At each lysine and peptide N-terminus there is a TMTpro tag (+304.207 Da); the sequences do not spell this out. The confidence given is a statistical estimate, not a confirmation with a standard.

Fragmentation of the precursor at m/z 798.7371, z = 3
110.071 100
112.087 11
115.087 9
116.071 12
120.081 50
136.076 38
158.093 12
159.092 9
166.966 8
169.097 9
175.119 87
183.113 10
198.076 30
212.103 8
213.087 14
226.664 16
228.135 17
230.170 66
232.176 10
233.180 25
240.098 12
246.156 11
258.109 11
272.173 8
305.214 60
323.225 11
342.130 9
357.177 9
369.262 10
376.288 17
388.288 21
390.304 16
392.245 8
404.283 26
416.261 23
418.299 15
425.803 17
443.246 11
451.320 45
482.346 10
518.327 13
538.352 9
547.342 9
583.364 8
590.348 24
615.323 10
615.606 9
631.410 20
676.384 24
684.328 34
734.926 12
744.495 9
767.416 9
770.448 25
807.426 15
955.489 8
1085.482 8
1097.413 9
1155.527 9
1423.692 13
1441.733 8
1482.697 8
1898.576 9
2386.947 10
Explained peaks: 175.119 (y1) | 246.156 (y2) | 416.261 (y4) | 443.246 (y8 2+) | 418.299 (b1) | 547.342 (b2) | 676.384 (b3) | 807.426 (b4) | 158.093 (y1-NH3) | 767.416 (y7-NH3) | 1423.692 (y13-NH3) | 390.304 (a1) | 342.130 (internal PDE) | 357.177 (internal DVAA) | 112.087 (immonium R-NH3) | 120.081 (immonium F) | 305.214 (intact tag)
Likeliest peptide: LEEMFPDEVDTPRDVAAR
Chance of being right: 0.90
PTMs: only the fixed ones
Formula: C97[13C]7H165N25[15N]2O35S
Error: +1.5 ppm
Backbone bonds with an ion: 8 of 17
Protein: Pre-rRNA-processing protein TSR1 homolog (TSR1, Q2NL82)
Position in protein: 480-497
Protein's organism: Homo sapiens

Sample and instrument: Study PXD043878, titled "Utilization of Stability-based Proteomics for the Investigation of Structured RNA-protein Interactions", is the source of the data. The sample comes from Homo sapiens. Recorded for this sample: strain: LNCaP; material: nuclear lysate. For digestion, trypsin was used. Mass spectrometer Orbitrap Exploris 480, fragmentation HCD.